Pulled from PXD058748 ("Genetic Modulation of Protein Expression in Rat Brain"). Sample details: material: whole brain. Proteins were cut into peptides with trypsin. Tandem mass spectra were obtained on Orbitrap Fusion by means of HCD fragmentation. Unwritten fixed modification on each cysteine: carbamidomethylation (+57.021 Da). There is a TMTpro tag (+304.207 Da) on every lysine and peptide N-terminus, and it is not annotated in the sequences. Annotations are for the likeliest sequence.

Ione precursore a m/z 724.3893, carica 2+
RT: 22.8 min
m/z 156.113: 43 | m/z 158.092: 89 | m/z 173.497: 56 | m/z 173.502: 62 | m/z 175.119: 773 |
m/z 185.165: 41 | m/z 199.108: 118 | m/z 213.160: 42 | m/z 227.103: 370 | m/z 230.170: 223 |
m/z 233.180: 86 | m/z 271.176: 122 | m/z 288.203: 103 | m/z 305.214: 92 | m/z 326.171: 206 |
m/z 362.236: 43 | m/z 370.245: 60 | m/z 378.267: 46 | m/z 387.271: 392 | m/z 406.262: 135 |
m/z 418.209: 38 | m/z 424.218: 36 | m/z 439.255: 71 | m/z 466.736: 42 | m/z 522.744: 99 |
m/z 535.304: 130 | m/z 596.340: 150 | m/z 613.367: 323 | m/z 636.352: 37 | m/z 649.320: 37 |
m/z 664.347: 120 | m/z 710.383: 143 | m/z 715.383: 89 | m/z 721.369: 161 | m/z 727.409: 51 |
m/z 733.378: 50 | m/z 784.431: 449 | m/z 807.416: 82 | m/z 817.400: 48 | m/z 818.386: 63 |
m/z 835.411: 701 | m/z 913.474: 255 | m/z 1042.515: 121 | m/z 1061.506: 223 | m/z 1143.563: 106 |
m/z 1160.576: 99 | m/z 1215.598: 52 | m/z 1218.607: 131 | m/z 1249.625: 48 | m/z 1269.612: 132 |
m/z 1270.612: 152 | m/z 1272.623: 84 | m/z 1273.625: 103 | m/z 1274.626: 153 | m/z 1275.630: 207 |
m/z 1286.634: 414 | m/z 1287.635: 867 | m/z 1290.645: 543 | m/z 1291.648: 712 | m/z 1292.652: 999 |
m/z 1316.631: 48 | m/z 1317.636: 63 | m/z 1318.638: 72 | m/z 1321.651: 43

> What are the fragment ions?
175.119 y(1)
288.203 y(2)
387.271 y(3)
613.367 y(5)
727.409 y(6)
784.431 y(7)
913.474 y(8)
1042.515 y(9)
406.262 b(1)
535.304 b(2)
664.347 b(3)
721.369 b(4)
835.411 b(5)
1061.506 b(7)
1160.576 b(8)
158.092 y(1)-NH3
271.176 y(2)-NH3
370.245 y(3)-NH3
596.340 y(5)-NH3
710.383 y(6)-NH3
817.400 b(5)-H2O
818.386 b(5)-NH3
378.267 a(1)
636.352 a(3)
807.416 a(5)
715.383 parent-H2O^2
185.165 int. VL-CO
199.108 int. PE-CO
213.160 int. VL
227.103 int. PE
326.171 int. PEV
439.255 int. PEVL
305.214 whole tag

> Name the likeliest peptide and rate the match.
1) TEEGNPEVLR	secure

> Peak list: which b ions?
b1, b2, b3, b4, b5, b7 and b8.

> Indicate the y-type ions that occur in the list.
y1, y2, y3, y5, y6, y7, y8 and y9.